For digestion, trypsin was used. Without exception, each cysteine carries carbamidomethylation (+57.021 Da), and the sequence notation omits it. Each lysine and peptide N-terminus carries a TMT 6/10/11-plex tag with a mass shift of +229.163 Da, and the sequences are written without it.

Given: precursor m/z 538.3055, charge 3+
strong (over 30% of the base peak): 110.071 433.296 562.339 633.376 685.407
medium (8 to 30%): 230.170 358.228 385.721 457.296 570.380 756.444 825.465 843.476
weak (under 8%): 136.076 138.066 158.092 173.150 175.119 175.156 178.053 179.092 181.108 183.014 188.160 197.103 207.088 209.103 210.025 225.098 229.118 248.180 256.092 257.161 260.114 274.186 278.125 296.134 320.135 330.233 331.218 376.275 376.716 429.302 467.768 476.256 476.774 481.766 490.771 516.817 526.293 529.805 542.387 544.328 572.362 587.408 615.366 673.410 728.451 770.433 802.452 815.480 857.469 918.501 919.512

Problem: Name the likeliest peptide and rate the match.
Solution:
* QVIDASHAEGK (prob. 0.99)

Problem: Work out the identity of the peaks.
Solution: 376.275 y1, 433.296 y2, 562.339 y3, 633.376 y4, 770.433 y5, 385.721 y5^2, 857.469 y6, 358.228 b1, 457.296 b2, 570.380 b3, 685.407 b4, 756.444 b5, 843.476 b6, 490.771 b7^2, 526.293 b8^2, 544.328 y3-H2O, 615.366 y4-H2O, 376.716 y5-H2O^2, 825.465 b6-H2O, 481.766 b7-H2O^2, 330.233 a1, 429.302 a2, 542.387 a3, 728.451 a5, 815.480 a6, 181.108 internal HA-CO, 197.103 internal SH-CO, 207.088 internal SH-H2O, 209.103 internal HA, 225.098 internal SH, 229.118 internal ID, 278.125 internal ASH-H2O, 296.134 internal ASH, 110.071 Imm-H, 230.170 intact tag

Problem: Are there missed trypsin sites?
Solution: No site was missed.

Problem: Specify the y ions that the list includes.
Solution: y1, y2, y3, y4, y5 and y6.

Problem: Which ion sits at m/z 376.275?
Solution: Ion: y1. m/z: 376.275. Corresponds to the last residue (K), charge 1+.